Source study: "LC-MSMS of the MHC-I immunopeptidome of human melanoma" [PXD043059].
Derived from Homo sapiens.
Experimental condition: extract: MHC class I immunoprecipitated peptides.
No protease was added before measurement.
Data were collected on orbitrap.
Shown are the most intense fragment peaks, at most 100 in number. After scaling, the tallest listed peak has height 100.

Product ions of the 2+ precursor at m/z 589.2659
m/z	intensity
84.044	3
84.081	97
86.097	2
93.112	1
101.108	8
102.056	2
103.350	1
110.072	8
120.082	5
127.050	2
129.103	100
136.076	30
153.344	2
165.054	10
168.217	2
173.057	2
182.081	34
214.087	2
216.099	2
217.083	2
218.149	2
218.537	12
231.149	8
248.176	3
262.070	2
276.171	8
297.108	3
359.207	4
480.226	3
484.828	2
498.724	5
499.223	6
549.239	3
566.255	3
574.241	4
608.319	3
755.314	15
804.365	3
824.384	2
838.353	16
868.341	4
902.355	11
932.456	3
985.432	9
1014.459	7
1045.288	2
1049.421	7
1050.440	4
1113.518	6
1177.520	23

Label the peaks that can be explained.
84.081: K-NH3 immonium, 101.108: a1, 120.082: F immonium, 136.076: Y immonium, 182.081: y1, 248.176: a2, 276.171: b2, 297.108: y2, 359.207: b3-CH4SO, 480.226: b4, 498.724: b9^2, 608.319: b5, 755.314: y7, 824.384: b7, 838.353: y8-CH4SO, 902.355: y8, 1049.421: y9, 1177.520: precursor

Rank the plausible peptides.
KFM[Oxidation]GKTDGDY (0.99)

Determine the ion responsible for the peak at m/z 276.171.
You are looking at b2 at m/z 276.171, which corresponds to the first 2 residues (KF), charge 1+.